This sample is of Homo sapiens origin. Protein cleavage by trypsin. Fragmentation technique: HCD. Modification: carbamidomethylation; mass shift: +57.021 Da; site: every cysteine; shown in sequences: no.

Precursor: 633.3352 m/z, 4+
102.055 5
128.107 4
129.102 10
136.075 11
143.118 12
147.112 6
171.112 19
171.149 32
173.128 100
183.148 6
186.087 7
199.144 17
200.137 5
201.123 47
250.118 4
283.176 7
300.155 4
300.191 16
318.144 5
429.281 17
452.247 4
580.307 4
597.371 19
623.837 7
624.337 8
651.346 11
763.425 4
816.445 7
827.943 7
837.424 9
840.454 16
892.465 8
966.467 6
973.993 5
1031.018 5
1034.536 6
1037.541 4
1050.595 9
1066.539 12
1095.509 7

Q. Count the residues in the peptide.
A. Peptide length = 23 residues.

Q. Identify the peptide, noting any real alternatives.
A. SIVVANYEESIKM(ox)PINEPAPGKK
Confidence: 99%

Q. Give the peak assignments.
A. 102.055 imm E, 129.102 y1-H2O, 136.075 imm Y, 147.112 y1, 171.149 internal-VV-CO, 173.128 a2, 186.087 internal-AN, 199.144 internal-VV, 201.123 b2, 283.176 internal-PGK, 300.191 b3, 429.281 y4, 597.371 y6, 763.425 y14 2+, 827.943 y15 2+, 837.424 b15-NH3 2+, 840.454 y8, 892.465 y16 2+, 973.993 y17 2+, 1031.018 y18 2+, 1034.536 y19-CH4SO 2+, 1050.595 y10, 1066.539 y19 2+
Likely interfering peptide: VAEEWAQGTFK (2+, m/z 633.31): 171.112 b2, 300.155 b3, 452.247 y4, 580.307 y5, 651.346 y6, 966.467 y8, 1095.509 y9